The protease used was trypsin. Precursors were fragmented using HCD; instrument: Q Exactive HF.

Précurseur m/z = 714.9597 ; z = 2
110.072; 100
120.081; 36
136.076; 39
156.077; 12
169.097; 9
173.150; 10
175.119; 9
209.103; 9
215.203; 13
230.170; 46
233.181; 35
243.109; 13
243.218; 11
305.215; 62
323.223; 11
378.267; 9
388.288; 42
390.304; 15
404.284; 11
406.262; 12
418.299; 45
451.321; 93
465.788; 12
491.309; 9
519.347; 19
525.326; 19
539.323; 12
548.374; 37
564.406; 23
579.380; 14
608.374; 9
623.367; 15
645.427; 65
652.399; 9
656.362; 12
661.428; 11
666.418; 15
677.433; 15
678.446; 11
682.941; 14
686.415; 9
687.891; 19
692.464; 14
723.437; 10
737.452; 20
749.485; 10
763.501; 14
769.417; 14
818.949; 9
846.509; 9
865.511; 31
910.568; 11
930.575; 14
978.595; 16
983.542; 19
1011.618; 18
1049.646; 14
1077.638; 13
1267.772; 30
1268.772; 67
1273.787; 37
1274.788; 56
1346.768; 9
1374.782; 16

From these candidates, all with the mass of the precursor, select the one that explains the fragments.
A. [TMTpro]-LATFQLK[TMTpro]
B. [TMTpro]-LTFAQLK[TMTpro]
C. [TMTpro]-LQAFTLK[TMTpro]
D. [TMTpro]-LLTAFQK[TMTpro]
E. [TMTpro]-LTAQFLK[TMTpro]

B.

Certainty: 0.99
Fragment assignments:
| m/z | ion |
|---|---|
| 120.081 | imm F |
| 305.215 | tag ion |
| 390.304 | a1 |
| 418.299 | b1 |
| 451.321 | y1 |
| 519.347 | b2 |
| 564.406 | y2 |
| 666.418 | b3 |
| 692.464 | y3 |
| 737.452 | b4 |
| 763.501 | y4 |
| 865.511 | b5 |
| 910.568 | y5 |
| 978.595 | b6 |
| 1011.618 | y6 |